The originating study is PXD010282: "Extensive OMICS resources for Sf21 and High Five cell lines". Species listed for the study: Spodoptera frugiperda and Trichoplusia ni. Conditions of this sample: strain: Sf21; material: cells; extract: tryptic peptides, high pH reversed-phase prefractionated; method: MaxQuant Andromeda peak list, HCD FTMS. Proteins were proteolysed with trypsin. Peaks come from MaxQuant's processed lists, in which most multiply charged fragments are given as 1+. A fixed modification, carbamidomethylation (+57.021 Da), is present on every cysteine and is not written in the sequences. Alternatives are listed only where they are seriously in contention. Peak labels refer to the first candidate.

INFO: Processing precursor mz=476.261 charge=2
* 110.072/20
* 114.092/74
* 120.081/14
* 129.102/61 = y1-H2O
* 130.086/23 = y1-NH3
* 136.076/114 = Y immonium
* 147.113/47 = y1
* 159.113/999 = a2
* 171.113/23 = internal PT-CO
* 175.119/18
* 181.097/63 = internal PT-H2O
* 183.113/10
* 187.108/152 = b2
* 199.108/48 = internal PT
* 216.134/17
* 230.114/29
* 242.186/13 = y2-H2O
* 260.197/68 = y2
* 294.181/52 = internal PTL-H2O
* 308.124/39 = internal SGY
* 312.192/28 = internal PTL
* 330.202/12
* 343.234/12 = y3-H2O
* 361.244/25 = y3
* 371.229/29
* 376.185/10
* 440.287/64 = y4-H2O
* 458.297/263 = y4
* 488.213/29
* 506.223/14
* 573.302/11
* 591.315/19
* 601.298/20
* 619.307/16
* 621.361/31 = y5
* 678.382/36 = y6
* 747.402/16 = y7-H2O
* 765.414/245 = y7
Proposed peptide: SVSGYPTLK
Assignment confidence: 99%
Alternative assignments: none
Formula: C43H70N10O14; Theoretical neutral mass: 950.5073 Da; Cleavages seen: 7 of 8